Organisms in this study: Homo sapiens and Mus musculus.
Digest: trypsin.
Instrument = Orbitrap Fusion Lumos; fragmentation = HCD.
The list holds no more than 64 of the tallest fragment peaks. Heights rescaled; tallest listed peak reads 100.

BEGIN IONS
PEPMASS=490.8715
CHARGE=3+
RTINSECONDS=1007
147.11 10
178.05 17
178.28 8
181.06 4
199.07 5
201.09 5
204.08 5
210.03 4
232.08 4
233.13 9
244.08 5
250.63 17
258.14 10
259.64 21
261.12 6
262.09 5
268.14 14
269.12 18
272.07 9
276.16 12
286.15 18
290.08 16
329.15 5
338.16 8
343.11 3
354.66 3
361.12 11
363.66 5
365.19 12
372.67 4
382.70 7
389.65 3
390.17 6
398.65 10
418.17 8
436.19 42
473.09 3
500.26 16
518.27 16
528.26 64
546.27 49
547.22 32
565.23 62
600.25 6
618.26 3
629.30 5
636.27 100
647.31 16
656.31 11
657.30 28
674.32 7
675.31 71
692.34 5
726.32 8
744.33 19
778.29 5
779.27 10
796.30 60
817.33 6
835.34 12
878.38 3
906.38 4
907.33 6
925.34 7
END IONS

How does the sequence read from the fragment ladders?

Precursor m/z = 490.8715, charge = 3+, neutral mass = 1469.593 Da.

y-ion ladder, read starting at the C-terminus, from H2O plus a proton (19.018):
y1 147.11: +128.09 = K
y2 276.16: +129.05 = E
y3 436.19: +160.03 = C(+57.02)
y4 565.23: +129.04 = E
y5 636.27: +71.04 = A
y6 796.30: +160.03 = C(+57.02)
y7 925.34: +129.04 = E
From: last y ion; to: whole peptide (MH+); difference: 545.26 = residues left unassigned

Reading from the N-terminal end, the b series starts at a proton (1.007):
b2 286.15: +285.14 = a gap, perhaps E + R, or V + W
b4 546.27: +260.12 = a gap, perhaps L/I + M(+15.99), or P + Y
b5 675.31: +129.04 = E
b6 835.34: +160.03 = C(+57.02)
b7 906.38: +71.04 = A

What the steps support is [gap 285.14][gap 260.12]EC(cam)AEC(cam)EK; they leave the rest open.

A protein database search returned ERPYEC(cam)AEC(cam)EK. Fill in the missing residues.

The gap of 285.14 is ER, calculated 285.144.
The gap of 260.12 is PY, calculated 260.116.
Peptide mass: 1469.592 Da (calculated).

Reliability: 99%
Interpreted peaks:
636.27 → y_5
675.31 → b_5
528.26 → b_4-18
565.23 → y_4
796.30 → y_6
546.27 → b_4
436.19 → y_3
547.22 → y_4-18
657.30 → b_5-18
286.15 → b_2
269.12 → b_2-17
518.27 → a_4
290.08 → EC(cam) internal
647.31 → a_5
268.14 → b_2-18
276.16 → y_2
835.34 → b_6
365.19 → b_3-18
361.12 → EC(cam)A internal
398.65 → y_6^2
258.14 → y_2-18
779.27 → y_6-17
147.11 → y_1
272.07 → EC(cam)-18 internal
233.13 → PY-28 internal
338.16 → b_5^2
418.17 → b_6^2
925.34 → y_7
817.33 → b_6-18
261.12 → PY internal
390.17 → PYE internal
907.33 → y_7-18
204.08 → C(cam)A-28 internal
262.09 → EC(cam)-28 internal
329.15 → b_5-18^2
201.09 → AE internal
778.29 → y_6-18
232.08 → C(cam)A internal
906.38 → b_7
343.11 → EC(cam)A-18 internal
389.65 → y_6-18^2
618.26 → y_5-18
878.38 → a_7